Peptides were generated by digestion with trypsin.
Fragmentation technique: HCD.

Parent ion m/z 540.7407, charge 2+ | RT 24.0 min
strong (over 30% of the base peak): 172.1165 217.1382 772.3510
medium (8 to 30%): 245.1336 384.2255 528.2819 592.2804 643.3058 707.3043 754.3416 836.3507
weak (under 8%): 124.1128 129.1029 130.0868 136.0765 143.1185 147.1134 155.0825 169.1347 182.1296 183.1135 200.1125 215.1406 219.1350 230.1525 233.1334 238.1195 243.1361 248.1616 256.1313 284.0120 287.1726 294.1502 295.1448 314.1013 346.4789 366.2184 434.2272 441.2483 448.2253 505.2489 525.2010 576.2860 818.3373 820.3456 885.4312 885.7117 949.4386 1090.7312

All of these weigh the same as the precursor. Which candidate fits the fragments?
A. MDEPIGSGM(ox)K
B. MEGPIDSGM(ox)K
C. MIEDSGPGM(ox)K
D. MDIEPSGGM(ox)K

C

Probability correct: 0.99
Matched peaks: y1-H2O 129.1029, y1-NH3 130.0868, y1 147.1134, int GP 155.0825, int IE-CO 215.1406, a2 217.1382, y2-CH4SO 230.1525, int IE 243.1361, b2 245.1336, y3-CH4SO 287.1726, y2 294.1502, y4-CH4SO 384.2255, y5-CH4SO 441.2483, y4 448.2253, y5 505.2489, y6-CH4SO 528.2819, y6 592.2804, y7-CH4SO 643.3058, y7 707.3043, y8-CH4SO 772.3510, y8-H2O 818.3373, y8 836.3507, y9-CH4SO 885.4312, y9 949.4386